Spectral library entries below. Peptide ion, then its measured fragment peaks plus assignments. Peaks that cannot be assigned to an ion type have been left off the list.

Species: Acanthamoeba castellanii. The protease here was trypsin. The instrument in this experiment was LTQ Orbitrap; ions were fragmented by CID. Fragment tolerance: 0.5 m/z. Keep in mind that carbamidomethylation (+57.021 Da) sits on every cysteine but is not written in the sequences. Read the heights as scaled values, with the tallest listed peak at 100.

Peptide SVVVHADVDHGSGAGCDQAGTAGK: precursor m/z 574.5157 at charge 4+
275.05 7 y3
433.20 73 y5
434.27 13 y5 iso1
504.38 63 y6
505.30 18 y6 iso1
547.13 18 y12^2
555.64 90 b17^3
559.02 18 b11^2
591.96 39 y19^3
598.23 57 b18^3
621.75 100 b19^3 or b13-18^2
632.32 17 y7
666.30 15 b14^2
694.79 50 b15^2
704.04 56 y22^3
730.32 9 y8-17
775.14 79 b16^2
832.36 6 b17^2
896.64 30 b18^2
960.61 5 b20^2
ID confidence: 0.99